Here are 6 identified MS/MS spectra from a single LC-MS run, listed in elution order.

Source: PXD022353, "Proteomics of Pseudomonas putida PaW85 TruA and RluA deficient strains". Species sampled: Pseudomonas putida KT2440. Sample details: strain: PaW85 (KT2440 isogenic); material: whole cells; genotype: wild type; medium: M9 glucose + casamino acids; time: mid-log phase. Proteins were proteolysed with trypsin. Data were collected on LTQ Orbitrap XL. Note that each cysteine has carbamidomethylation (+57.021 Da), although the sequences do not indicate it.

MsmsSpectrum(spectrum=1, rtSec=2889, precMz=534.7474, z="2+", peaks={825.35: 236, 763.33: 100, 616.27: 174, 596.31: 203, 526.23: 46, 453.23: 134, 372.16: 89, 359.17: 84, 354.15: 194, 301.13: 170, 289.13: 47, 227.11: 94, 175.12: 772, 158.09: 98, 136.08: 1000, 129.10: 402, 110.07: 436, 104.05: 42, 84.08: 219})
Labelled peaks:
104.05  M immonium
158.09  y1-NH3
175.12  y1
227.11  b2-NH3
289.13  y2-NH3
359.17  b3
453.23  y3
616.27  b5
763.33  b6
825.35  y6
Rank 1: SRDQEFMR
How sure: 99%
Next best: none
Species: Pseudomonas putida

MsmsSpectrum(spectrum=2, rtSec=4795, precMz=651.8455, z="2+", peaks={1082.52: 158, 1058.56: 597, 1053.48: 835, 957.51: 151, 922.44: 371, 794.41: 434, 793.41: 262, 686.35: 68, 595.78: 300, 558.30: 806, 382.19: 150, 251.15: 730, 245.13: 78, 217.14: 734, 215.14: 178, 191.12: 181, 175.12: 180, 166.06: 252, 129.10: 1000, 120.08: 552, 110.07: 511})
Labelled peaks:
175.12  y1
217.14  a2
245.13  b2
558.30  y5
686.35  y6
957.51  y9
1058.56  y10
Rank 1: MITGTLQPTQGR
How sure: 90%
Next best: none
Species: Pseudomonas putida

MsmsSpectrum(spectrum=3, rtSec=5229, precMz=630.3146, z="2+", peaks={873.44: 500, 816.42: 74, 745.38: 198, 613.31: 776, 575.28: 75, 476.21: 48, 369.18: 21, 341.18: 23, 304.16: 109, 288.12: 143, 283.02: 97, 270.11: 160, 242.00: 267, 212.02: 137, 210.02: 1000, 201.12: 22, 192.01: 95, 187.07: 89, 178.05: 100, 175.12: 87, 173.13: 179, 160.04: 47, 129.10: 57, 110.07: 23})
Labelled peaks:
175.12  y1
187.07  b2
270.11  b3-H2O
288.12  b3
304.16  y2
369.18  b4-H2O
476.21  y4
575.28  y5
745.38  y7
816.42  y8
873.44  y9
Rank 1: GETVGAGLVGDER
How sure: 99%
Next best: none
Species: Pseudomonas putida

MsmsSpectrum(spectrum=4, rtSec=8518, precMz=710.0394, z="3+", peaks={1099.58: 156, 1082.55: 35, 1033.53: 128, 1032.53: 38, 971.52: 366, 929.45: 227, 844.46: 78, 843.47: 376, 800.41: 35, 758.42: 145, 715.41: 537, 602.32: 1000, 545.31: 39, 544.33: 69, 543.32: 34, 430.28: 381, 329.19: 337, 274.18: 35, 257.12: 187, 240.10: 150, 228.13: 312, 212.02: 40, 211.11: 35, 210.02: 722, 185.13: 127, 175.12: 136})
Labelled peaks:
175.12  y1
211.11  b2-NH3
228.13  b2
257.12  internal QQ
274.18  y2
430.28  y4
545.31  y5
602.32  y6
715.41  y7
800.41  b8
843.47  y8
929.45  b9
971.52  y9
1082.55  y10-NH3
1099.58  y10
Rank 1: VQGAETTLEVQQQLGDGVVR at M+1
How sure: 90%
Next best: none

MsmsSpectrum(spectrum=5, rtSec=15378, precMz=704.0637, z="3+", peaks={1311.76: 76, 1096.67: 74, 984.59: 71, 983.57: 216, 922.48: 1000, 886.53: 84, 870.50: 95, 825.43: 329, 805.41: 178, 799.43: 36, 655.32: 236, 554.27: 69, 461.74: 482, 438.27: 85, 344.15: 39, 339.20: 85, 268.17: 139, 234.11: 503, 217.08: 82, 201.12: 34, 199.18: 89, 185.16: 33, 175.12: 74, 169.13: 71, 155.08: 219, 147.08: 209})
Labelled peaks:
147.08  y1
199.18  a2
217.08  y2-NH3
234.11  y2
268.17  internal PVA
339.20  internal PVAA
344.15  y3-H2O
438.27  internal PVAAV
799.43  y8
870.50  b8
983.57  b9
1096.67  b10
1311.76  b13
Rank 1: LLGEKLESILAGSPVAAVQSQ
How sure: 90%
Next best: none
Species: Pseudomonas putida
Apparently also in the isolation window: YDLNFAEYGIPGLTFMTR (3+, m/z 703.34): y1 175.12, y4 554.27, y5 655.32, y7 825.43, y8 922.48

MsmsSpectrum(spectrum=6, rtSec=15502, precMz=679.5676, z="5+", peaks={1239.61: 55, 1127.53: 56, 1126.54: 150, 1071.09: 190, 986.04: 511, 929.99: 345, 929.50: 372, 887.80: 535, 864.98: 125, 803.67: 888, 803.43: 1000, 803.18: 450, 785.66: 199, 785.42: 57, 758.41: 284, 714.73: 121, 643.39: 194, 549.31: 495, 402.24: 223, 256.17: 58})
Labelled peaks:
256.17  b3
402.24  y4
643.39  y6
758.41  y7
864.98  y15++
887.80  y23+++
929.50  y16++
986.04  y17++
1071.09  y19++
Rank 1: ALAAGIHVPEMYGIIETEKEIEKLDQIIGGR
How sure: 90%
Next best: none
Species: Pseudomonas putida